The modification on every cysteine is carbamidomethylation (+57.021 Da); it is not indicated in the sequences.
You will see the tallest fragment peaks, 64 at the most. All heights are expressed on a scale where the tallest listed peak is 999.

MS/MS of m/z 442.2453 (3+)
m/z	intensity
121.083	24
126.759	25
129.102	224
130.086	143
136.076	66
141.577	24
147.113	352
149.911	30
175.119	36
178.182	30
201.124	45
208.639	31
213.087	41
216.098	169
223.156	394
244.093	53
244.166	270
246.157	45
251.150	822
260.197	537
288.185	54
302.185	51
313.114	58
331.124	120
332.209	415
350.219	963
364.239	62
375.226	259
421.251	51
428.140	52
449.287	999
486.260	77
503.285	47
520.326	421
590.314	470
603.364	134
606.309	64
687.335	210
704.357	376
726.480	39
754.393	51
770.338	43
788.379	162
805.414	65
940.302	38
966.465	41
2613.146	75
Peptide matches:
#1 HLVVATNSQDLK (confidence 99%)
Modified residues: none | Chemical formula: C57H97N17O19 | Calculated mass: 1323.7147 Da | Intensity explained: 86% | Bond coverage: 10 of 11 | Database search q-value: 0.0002
Matched peaks:
129.102	y1-H2O
130.086	y1-NH3
147.113	y1
216.098	int TN
223.156	a2
244.093	int QD
251.150	b2
260.197	y2
302.185	b6-H2O++
313.114	int SQD-H2O
331.124	int SQD
332.209	b3-H2O
350.219	b3
375.226	y3
449.287	b4
486.260	y4-NH3
503.285	y4
520.326	b5
590.314	y5
603.364	b6-H2O
687.335	y6-NH3
704.357	y6
788.379	y7-NH3
805.414	y7

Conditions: Species listed for the study: Spodoptera frugiperda and Trichoplusia ni. Sample conditions: strain: High Five; material: cells; extract: tryptic peptides, high pH reversed-phase prefractionated; method: MaxQuant Andromeda peak list, HCD FTMS. The digestion used trypsin. The peak lists were processed by MaxQuant, which moves fragments of known charge to their 1+ m/z.